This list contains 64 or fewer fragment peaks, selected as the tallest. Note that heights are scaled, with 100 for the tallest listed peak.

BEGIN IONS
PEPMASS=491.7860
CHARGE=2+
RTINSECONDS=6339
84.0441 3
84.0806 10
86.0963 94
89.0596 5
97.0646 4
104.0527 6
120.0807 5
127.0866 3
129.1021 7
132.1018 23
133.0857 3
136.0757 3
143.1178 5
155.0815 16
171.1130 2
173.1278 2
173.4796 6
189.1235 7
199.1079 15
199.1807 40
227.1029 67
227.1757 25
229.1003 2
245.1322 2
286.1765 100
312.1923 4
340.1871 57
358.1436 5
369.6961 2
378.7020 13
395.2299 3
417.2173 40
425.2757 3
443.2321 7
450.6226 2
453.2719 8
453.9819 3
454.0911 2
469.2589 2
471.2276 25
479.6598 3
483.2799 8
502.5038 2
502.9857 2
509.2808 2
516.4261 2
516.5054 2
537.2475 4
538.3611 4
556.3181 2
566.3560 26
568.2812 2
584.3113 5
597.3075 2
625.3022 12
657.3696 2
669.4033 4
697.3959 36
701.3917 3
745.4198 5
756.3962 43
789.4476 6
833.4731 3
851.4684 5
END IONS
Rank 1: LLPEIMPGL
Chance of being right: 0.99
Modifications: none
Elemental formula: C46H79N9O12S
Matched intensity: 82%
Protein: CLIP-associating protein 2 (CLASP2, O75122)
Organism: Homo sapiens
Stretches of unproven order: P3-E4
Peak identities:
- y3, 286.1765
- imm L/I, 86.0963
- int(PE), 227.1029
- int(LPE), 340.1871
- y7, 756.3962
- y4, 417.2173
- a2, 199.1807
- b6, 697.3959
- b5, 566.3560
- int(PEIM), 471.2276
- b2, 227.1757
- y1, 132.1018
- int(PG), 155.0815
- int(PE-CO), 199.1079
- int(PEIMPG), 625.3022
- b4, 453.2719
- y2, 189.1235
- imm M, 104.0527
- b8, 851.4684
- a5, 538.3611
- a6, 669.4033
- a4, 425.2757
- imm E-H2O, 84.0441
- int(PG-CO), 127.0866
- int(IM), 245.1322
- int(PEIMP), 568.2812
- y2-H2O, 171.1130
- int(MP), 229.1003

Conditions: Sample species: Homo sapiens. Sample conditions: run type: fraction series; strain: SK-N-MC expressing HLA-A*02:01; material: cells; health: Ewing sarcoma; treatment: interferon gamma; dose: 100 IU/mL; time: 24 h; extract: HLA class I peptides (bb7.2 immunoprecipitation); fraction: 6. Digestion: none; peptides measured without protease treatment. Instrument: Orbitrap Fusion (fragmentation by HCD).